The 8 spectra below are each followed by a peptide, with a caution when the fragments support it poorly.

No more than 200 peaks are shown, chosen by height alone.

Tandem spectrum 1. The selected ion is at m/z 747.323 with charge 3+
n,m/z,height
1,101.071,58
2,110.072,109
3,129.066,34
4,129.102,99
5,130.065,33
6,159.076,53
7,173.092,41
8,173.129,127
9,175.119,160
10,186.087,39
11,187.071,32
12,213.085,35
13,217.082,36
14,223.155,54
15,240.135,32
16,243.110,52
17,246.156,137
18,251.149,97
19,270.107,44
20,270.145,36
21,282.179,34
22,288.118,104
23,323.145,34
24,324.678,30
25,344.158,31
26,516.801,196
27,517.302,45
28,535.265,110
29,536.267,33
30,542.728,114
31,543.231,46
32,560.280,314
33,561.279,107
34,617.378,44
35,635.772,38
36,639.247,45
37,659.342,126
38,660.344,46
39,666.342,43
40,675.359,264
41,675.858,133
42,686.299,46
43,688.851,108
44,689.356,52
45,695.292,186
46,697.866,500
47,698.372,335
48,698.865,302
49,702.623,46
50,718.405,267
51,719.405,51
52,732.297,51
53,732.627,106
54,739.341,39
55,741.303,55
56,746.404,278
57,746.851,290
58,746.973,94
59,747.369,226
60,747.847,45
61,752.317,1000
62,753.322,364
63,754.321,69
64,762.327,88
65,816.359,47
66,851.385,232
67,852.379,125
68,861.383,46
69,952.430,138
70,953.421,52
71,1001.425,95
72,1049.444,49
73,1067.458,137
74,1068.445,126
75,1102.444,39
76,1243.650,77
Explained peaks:
y1 +R: 175.119
y4 +C[+57.0215]SL: 535.265
y5 +C[+57.0215]: 695.292
y6 +G: 752.317
y7 +V: 851.385
y8 +T: 952.430
y9 +D: 1067.458
b2 +AG: 129.066
b3 +N: 243.110
b6 +EKE[+57.0215]: 686.299
b9 +EGE: 1001.425
y9-H2O: 1049.444
b10-H2O++: 542.728
a2: 101.071
GET-H2O internal: 270.107
GET internal: 288.118
y4 iso1: 536.267
b10-H2O++ iso1: 543.231
y6 iso1: 753.322
y6 iso2: 754.321
ID: AGNEKE[+57.0215]EGETADTVGC[+57.0215]C[+57.0215]SLR 20%; else AGNE[+57.0215]KEEGETADTVGC[+57.0215]C[+57.0215]SLR 20%; else AGNEKEEGE[+57.0215]TADTVGC[+57.0215]C[+57.0215]SLR 10%; else [+57.0215]-AGNEKEEGETADTVGC[+57.0215]C[+57.0215]SLR 10%; else other 40%
The site of the modification is ambiguous.
Neutral mass: 2238.947 Da

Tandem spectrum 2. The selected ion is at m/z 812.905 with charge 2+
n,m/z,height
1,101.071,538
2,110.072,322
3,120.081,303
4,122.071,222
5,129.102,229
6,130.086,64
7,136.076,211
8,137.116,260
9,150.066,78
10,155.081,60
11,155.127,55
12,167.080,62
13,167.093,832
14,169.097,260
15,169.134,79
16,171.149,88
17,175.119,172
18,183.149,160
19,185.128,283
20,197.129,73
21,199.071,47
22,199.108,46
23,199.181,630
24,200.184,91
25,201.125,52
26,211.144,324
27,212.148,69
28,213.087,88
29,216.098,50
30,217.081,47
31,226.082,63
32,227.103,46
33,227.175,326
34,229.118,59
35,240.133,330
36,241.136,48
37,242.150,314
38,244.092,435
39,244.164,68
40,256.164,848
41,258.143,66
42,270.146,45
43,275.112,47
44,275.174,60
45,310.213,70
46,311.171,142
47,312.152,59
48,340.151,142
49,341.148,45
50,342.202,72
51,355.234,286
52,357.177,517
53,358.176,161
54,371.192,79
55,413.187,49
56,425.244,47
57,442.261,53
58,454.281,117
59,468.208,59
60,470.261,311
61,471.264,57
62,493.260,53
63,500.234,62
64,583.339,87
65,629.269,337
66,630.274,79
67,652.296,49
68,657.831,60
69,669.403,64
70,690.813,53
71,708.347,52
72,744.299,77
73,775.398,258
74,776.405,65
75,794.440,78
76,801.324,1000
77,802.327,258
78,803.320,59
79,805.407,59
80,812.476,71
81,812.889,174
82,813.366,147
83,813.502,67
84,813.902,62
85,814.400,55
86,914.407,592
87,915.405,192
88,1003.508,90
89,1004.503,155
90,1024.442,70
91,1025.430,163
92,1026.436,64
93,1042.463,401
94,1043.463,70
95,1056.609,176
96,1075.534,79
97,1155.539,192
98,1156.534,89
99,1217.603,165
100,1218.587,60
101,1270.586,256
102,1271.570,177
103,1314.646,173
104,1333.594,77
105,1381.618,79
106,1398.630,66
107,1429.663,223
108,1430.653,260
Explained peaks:
y1 +R[+10.0083]: 185.128
y2 +A: 256.164
y3 +D: 371.192
y4 +E: 500.234
y5 +E: 629.269
y6 +D: 744.299
y7 +G: 801.324
y8 +L: 914.407
y9 +Q: 1042.463
y10 +L: 1155.539
y11 +D: 1270.586
y12 +Q: 1398.630
b2 +LL: 227.175
b3 +Q: 355.234
b4 +D: 470.261
b5 +L: 583.339
y9-H2O: 1024.442
y9-NH3: 1025.430
y12-NH3: 1381.618
y12-H2O++: 690.813
a2: 199.181
LQD internal: 357.177
Imm-Q: 101.071
a2 iso1: 200.184
LQD internal iso1: 358.176
b4 iso1: 471.264
y5 iso1: 630.274
y7 iso1: 802.327
y8 iso1: 915.405
y9-NH3 iso1: 1026.436
y9 iso1: 1043.463
y10 iso1: 1156.534
ID: LLQDLQLGDEEDAR[+10.0083] 99%
Mods: a heavy SILAC label on R14
Calculated mass: 1623.7979 Da
Neutral mass: 1623.795 Da

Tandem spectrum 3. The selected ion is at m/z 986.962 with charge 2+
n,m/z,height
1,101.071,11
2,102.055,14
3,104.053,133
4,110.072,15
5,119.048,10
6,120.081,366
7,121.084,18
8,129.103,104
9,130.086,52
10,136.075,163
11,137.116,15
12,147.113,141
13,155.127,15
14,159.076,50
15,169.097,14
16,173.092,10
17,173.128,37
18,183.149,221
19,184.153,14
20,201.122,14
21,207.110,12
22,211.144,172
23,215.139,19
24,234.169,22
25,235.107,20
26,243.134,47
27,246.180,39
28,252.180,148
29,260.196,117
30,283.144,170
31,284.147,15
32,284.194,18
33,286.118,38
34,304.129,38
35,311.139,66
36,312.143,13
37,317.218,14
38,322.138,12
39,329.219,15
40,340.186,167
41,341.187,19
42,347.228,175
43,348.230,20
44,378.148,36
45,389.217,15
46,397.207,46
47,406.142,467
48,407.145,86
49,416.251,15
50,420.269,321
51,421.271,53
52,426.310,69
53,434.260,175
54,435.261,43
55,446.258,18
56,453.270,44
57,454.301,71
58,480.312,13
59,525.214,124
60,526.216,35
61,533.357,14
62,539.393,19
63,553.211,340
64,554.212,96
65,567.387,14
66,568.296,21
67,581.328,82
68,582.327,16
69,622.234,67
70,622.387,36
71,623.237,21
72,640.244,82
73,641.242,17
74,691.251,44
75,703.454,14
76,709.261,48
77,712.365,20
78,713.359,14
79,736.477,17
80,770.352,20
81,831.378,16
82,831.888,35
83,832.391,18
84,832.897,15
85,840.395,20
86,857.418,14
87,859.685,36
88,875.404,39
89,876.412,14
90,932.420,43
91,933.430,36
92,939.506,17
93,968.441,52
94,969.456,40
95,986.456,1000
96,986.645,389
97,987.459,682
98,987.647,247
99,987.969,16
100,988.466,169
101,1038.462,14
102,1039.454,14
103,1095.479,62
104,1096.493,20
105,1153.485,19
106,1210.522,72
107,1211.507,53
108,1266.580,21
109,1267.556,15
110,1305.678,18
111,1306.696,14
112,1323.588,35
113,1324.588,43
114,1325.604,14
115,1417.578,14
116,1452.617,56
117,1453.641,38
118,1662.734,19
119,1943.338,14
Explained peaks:
y1 +K: 147.113
y2 +V: 246.180
y3 +A: 317.218
y4 +E: 446.258
y7 +QD[+57.0215]E: 875.404
y8 +G: 932.420
y9 +Y: 1095.479
y10 +D: 1210.522
y11 +I: 1323.588
y12 +E: 1452.617
y14++ +PL: 831.888
b2 +FY: 311.139
y1-H2O: 129.103
y1-NH3: 130.086
a2: 283.144
PLE internal: 340.186
PLEI internal: 453.270
PLEID internal: 568.296
Imm-Q: 101.071
Imm-E: 102.055
Imm-F: 120.081
Imm-Y: 136.075
Imm-F iso1: 121.084
a2 iso1: 284.147
b2 iso1: 312.143
PLE internal iso1: 341.187
y14++ iso1: 832.391
y14++ iso2: 832.897
y7 iso1: 876.412
y8 iso1: 933.430
y11 iso1: 1324.588
ID: FYPLEIDYGQD[+57.0215]EEAVK 35%; else FYPLEIDYGQDE[+57.0215]EAVK 35%; else other 30%
The site of the modification is ambiguous.
Neutral mass: 1971.909 Da

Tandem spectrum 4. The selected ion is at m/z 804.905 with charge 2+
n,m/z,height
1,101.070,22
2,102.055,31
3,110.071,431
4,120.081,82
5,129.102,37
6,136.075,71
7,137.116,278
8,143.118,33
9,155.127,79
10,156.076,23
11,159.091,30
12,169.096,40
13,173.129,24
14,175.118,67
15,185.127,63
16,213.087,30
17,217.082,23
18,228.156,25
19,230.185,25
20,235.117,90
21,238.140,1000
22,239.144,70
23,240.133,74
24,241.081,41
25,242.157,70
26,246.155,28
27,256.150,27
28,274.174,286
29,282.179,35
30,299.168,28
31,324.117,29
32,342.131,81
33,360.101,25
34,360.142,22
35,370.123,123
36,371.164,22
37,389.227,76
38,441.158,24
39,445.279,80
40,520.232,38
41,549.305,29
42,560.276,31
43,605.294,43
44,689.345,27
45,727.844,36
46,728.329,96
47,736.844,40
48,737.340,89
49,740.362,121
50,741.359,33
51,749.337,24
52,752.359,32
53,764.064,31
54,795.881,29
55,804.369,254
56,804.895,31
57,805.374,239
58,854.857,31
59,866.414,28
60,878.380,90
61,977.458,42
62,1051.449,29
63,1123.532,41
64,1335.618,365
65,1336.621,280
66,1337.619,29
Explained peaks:
y1 +K[+8.0142]: 155.127
y2 +S: 242.157
y3 +F: 389.227
y5 +SE: 605.294
y6 +F: 752.359
y7 +N: 866.414
y10 +ASV: 1123.532
y12 +PD: 1335.618
y13++ +H: 736.844
b2 +K[+8.0142]H: 274.174
b13++: 727.844
y1-H2O: 137.116
y13-NH3++: 728.329
prec-H2O++: 795.881
prec++: 804.895
Imm-E: 102.055
Imm-H: 110.071
Imm-F: 120.081
y12 iso1: 1336.621
y12 iso2: 1337.619
ID: K[+8.0142]HPDASVNFSEFSK[+8.0142] 99%
Mods: a heavy SILAC label on K1 and a heavy SILAC label on K14
Calculated mass: 1607.7915 Da
Neutral mass: 1607.795 Da

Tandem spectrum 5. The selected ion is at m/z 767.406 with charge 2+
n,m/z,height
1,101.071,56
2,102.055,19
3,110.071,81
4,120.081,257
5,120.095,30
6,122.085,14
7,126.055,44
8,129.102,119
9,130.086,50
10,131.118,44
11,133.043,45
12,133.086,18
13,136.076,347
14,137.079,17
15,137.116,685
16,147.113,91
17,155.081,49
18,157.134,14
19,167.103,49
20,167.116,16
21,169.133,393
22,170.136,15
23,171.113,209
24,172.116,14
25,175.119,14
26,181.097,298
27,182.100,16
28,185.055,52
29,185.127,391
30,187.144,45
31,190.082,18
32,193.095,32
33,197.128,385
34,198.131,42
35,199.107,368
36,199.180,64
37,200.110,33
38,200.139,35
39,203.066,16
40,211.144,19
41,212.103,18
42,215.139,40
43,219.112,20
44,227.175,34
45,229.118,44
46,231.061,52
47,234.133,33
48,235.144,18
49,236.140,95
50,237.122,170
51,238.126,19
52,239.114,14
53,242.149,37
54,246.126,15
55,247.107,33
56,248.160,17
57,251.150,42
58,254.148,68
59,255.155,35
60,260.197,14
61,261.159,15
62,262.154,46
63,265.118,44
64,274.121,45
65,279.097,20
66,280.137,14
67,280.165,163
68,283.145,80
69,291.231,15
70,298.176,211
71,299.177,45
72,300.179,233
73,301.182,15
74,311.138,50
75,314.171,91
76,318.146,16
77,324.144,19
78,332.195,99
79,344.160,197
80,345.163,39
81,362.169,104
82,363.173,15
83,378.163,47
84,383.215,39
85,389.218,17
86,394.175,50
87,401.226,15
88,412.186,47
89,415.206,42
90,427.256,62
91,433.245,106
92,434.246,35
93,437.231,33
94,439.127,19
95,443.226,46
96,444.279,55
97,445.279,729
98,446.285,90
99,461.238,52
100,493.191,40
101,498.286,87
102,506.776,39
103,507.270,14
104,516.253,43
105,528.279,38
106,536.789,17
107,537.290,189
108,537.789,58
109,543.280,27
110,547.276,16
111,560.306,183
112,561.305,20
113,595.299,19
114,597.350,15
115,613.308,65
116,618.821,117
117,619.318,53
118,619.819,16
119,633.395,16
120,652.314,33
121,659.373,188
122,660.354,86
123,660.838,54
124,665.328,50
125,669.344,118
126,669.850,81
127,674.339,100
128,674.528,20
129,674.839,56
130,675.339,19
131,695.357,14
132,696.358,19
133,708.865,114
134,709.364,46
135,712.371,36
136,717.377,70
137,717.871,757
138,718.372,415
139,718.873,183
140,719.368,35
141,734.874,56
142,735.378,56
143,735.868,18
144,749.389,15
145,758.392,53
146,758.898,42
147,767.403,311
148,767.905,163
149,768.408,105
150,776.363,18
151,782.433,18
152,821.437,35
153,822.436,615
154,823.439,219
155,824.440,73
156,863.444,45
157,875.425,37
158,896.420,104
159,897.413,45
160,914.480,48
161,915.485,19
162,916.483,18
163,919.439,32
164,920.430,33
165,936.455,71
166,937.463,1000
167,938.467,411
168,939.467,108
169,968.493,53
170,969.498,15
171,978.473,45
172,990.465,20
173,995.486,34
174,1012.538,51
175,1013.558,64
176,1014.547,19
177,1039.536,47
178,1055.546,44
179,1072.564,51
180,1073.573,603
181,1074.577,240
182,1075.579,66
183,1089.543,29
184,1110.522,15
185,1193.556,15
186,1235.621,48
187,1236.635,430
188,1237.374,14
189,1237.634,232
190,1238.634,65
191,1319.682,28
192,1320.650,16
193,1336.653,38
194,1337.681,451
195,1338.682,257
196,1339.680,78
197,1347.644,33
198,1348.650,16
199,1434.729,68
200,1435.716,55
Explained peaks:
y1 +R[+10.0083]: 185.127
y2 +F: 332.195
y3 +L: 445.279
y4 +D: 560.306
y5 +V: 659.373
y6 +Y: 822.436
y7 +D: 937.463
y8 +K[+8.0142]: 1073.573
y8++: 537.290
y9 +Y: 1236.635
y9++: 618.821
y10 +T: 1337.681
y10++: 669.344
y11 +P: 1434.729
y11++: 717.871
b2 +VP: 197.128
b3 +T: 298.176
b4 +Y: 461.238
b5 +K[+8.0142]: 597.350
b6 +D: 712.371
y1-H2O: 167.116
y4-NH3: 543.280
y7-NH3: 920.430
y8-H2O++: 528.279
y10-H2O: 1319.682
y10-NH3: 1320.650
y10-NH3++: 660.838
y11-H2O++: 708.865
b3-H2O: 280.165
b4-H2O: 443.226
a2: 169.133
a4: 433.245
prec-H2O++: 758.392
prec++: 767.403
PT-CO internal: 171.113
PT-H2O internal: 181.097
PT internal: 199.107
DL internal: 229.118
TY-CO internal: 237.122
TY-H2O internal: 247.107
LF internal: 261.159
TY internal: 265.118
DY internal: 279.097
YK[+8.0142] internal: 300.179
PTY-H2O internal: 344.160
PTY internal: 362.169
DYV internal: 378.163
TYK[+8.0142]-H2O internal: 383.215
TYK[+8.0142] internal: 401.226
YK[+8.0142]D internal: 415.206
DYVD internal: 493.191
TYK[+8.0142]D internal: 516.253
PTYK[+8.0142]D internal: 613.308
Imm-F: 120.081
Imm-Y: 136.076
Imm-Y iso1: 137.079
a2 iso1: 170.136
PT-CO internal iso1: 172.116
PT-H2O internal iso1: 182.100
b2 iso1: 198.131
PT internal iso1: 200.110
TY-CO internal iso1: 238.126
b3 iso1: 299.177
YK[+8.0142] internal iso1: 301.182
PTY-H2O internal iso1: 345.163
PTY internal iso1: 363.173
a4 iso1: 434.246
y3 iso1: 446.285
y8++ iso1: 537.789
y4 iso1: 561.305
y9++ iso1: 619.318
y9++ iso2: 619.819
y10++ iso1: 669.850
y11-H2O++ iso1: 709.364
y11++ iso1: 718.372
y11++ iso2: 718.873
y11++ iso3: 719.368
prec-H2O++ iso1: 758.898
prec++ iso1: 767.905
prec++ iso2: 768.408
y6 iso1: 823.439
y6 iso2: 824.440
y7 iso1: 938.467
y7 iso2: 939.467
y8 iso1: 1074.577
y8 iso2: 1075.579
y9 iso1: 1237.634
y9 iso2: 1238.634
y10 iso1: 1338.682
y10 iso2: 1339.680
ID: VPTYK[+8.0142]DYVDLFR[+10.0083] 99%
Mods: a heavy SILAC label on K5 and a heavy SILAC label on R12
Calculated mass: 1532.7994 Da
Neutral mass: 1532.797 Da

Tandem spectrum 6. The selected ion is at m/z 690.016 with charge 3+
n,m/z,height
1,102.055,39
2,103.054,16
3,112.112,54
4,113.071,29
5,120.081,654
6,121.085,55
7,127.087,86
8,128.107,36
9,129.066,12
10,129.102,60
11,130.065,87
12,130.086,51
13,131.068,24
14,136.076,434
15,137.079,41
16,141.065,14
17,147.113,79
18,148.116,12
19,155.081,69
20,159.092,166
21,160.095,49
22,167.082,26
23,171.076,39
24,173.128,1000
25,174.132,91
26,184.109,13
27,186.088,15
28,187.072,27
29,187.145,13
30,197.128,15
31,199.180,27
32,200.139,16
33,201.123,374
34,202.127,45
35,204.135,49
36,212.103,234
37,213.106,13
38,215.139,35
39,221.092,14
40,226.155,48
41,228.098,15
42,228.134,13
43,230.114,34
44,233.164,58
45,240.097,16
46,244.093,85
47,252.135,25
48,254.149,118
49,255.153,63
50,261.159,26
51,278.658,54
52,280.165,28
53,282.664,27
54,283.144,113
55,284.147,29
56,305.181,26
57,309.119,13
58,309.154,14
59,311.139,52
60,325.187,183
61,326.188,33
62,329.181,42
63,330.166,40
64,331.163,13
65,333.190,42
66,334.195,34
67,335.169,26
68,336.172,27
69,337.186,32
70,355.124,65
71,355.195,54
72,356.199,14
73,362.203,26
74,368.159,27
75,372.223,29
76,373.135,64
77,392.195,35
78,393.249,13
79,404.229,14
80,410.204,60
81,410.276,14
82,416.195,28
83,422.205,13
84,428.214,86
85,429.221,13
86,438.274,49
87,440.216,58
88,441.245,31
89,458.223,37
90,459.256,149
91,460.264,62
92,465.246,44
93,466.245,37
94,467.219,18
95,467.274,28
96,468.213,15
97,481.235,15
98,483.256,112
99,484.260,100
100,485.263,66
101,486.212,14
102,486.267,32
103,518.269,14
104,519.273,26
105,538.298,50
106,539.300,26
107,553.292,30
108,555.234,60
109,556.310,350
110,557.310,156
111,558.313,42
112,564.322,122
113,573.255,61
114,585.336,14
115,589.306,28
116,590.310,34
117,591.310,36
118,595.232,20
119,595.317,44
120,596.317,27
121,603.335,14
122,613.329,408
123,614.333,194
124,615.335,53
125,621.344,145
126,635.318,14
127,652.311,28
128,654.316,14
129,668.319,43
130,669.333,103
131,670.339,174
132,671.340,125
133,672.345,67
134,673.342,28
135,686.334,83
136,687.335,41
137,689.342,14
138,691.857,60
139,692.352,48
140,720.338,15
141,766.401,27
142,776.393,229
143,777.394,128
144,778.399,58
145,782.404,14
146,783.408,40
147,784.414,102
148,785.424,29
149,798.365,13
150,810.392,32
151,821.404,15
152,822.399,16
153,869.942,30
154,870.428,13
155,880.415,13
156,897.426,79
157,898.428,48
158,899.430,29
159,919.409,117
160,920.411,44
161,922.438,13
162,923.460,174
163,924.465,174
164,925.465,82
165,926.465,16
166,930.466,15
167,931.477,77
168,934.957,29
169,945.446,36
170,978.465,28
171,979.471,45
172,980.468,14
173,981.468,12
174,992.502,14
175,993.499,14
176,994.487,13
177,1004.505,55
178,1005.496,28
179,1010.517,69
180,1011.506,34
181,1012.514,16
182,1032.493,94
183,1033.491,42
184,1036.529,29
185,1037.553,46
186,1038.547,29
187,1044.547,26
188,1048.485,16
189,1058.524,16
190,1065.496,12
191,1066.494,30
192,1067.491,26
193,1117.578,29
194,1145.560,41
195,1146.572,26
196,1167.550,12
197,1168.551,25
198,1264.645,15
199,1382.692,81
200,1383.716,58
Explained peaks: none
ID: no peptide assigned
Neutral mass: 2067.026 Da

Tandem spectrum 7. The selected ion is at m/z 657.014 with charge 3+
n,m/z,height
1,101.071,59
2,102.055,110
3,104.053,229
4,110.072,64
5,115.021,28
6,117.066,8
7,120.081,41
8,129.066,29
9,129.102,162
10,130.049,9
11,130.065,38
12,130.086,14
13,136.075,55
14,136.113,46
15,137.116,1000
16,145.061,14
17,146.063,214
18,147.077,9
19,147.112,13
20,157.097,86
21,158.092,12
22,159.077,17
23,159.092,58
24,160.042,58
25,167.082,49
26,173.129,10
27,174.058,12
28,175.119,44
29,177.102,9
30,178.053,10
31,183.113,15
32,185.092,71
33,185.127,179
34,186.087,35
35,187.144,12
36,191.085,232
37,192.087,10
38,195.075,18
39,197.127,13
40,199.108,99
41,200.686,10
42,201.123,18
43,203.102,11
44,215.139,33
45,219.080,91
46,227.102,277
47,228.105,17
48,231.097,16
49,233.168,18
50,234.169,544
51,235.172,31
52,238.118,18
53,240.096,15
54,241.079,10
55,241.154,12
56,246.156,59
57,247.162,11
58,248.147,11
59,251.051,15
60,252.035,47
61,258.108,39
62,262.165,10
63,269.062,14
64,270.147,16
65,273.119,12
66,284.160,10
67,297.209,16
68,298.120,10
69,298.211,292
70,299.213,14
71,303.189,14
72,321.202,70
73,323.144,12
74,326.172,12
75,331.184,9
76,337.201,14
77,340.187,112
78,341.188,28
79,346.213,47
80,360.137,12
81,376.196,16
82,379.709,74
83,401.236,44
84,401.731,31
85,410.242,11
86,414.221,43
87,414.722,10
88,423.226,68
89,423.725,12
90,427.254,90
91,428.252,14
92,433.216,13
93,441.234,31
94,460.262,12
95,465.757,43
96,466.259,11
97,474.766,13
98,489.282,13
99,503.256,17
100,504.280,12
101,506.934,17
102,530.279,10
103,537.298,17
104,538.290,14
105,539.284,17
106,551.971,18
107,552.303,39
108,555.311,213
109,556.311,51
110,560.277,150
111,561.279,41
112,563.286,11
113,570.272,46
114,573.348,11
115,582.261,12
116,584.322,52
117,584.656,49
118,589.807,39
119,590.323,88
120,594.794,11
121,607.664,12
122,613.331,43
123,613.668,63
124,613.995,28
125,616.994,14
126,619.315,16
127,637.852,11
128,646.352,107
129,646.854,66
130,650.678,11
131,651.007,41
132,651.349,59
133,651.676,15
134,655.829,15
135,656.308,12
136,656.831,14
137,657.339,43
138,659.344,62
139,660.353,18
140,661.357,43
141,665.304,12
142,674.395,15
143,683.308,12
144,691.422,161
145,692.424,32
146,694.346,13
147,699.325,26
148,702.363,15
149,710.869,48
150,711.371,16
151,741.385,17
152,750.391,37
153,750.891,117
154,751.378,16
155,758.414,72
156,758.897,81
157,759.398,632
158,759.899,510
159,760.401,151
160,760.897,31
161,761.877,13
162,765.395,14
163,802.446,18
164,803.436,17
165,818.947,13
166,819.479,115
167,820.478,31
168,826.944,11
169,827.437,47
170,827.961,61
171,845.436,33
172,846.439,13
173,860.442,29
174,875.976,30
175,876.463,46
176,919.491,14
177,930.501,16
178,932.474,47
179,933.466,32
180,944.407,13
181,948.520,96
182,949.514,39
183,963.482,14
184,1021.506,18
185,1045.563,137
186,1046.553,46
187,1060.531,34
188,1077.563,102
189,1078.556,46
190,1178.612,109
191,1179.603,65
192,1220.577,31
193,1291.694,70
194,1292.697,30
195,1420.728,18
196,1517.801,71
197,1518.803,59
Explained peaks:
y1 +R[+10.0083]: 185.127
y2 +I: 298.211
y3 +E: 427.254
y4 +Q: 555.311
y5 +K[+8.0142]: 691.422
y5++: 346.213
y6 +Q: 819.479
y6++: 410.242
y7 +E: 948.520
y7++: 474.766
y8 +E: 1077.563
y8++: 539.284
y9 +T: 1178.612
y9++: 589.807
y10 +L: 1291.694
y10++: 646.352
y11 +E: 1420.728
y11++: 710.869
y12 +P: 1517.801
y12++: 759.398
y13+++ +K[+8.0142]: 551.971
y14++ +P: 875.976
y14+++: 584.322
y15++ +S: 919.491
y15+++: 613.331
b2 +MS: 219.080
b9: 1021.506
y4-H2O: 537.298
y4-NH3: 538.290
y5-NH3: 674.395
y6-NH3: 802.446
y6-H2O++: 401.236
y6-NH3++: 401.731
y7-H2O: 930.501
y7-H2O++: 465.757
y8-NH3: 1060.531
y8-H2O++: 530.279
y11-NH3++: 702.363
y12-H2O++: 750.391
y12-NH3++: 750.891
y13-NH3++: 818.947
b3-H2O: 298.120
a2: 191.085
prec-H2O+++: 651.007
SPK[+8.0142]-H2O internal: 303.189
SPK[+8.0142] internal: 321.202
PEL internal: 340.187
TEE internal: 360.137
PELT internal: 441.234
PK[+8.0142]PE internal: 460.262
PELTE internal: 570.272
PK[+8.0142]PEL internal: 573.348
Imm-Q: 101.071
Imm-E: 102.055
Imm-M: 104.053
a2 iso1: 192.087
y2 iso1: 299.213
PEL internal iso1: 341.188
y7-H2O++ iso1: 466.259
y4 iso1: 556.311
y14+++ iso1: 584.656
y15+++ iso1: 613.668
y10++ iso1: 646.854
y5 iso1: 692.424
y11++ iso1: 711.371
y12++ iso1: 759.899
y12++ iso2: 760.401
y12++ iso3: 760.897
y6 iso1: 820.478
y10 iso1: 1292.697
y12 iso1: 1518.803
ID: MSPK[+8.0142]PELTEEQK[+8.0142]QEIR[+10.0083] 99%
Mods: a heavy SILAC label on K4, a heavy SILAC label on K12 and a heavy SILAC label on R16
Calculated mass: 1968.0196 Da
Neutral mass: 1968.020 Da

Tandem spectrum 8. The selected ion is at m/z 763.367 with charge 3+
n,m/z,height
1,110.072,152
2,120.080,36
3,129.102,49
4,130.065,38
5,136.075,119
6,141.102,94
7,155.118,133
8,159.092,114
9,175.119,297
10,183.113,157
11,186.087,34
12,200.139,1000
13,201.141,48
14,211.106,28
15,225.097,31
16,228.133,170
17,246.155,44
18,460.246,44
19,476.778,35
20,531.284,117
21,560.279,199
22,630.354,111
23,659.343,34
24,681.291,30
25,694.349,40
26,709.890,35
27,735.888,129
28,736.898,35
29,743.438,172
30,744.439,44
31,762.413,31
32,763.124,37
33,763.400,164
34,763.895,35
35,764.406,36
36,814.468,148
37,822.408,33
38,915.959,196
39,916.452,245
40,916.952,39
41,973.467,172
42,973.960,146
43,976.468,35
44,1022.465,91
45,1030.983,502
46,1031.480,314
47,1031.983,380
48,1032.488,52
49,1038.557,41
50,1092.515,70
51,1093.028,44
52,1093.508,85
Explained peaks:
y1 +R: 175.119
y4 +GID: 460.246
y5 +A: 531.284
y6 +V: 630.354
y7 +L: 743.438
y8 +A: 814.468
y10 +SH: 1038.557
y13++ +RP[+15.9949]Y: 735.888
y17++: 915.959
y18++ +D: 973.467
y19++ +D: 1030.983
b2 +NI: 228.133
y19-NH3++: 1022.465
b2-NH3: 211.106
a2: 200.139
SH internal: 225.097
Imm-H: 110.072
Imm-Y: 136.075
a2 iso1: 201.141
y7 iso1: 744.439
y18++ iso1: 973.960
y19++ iso1: 1031.480
y19++ iso2: 1031.983
y19++ iso3: 1032.488
ID: NIDDGTSDRP[+15.9949]YSHALVAGIDR 65%; else NIDDGTSDRPYSH[+15.9949]ALVAGIDR 5%; else other 30%
The site of the modification is ambiguous.
Neutral mass: 2287.079 Da

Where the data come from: Material from Homo sapiens was analysed. Proteins were subjected to digestion with trypsin. Instrument: Q Exactive (fragmentation by HCD).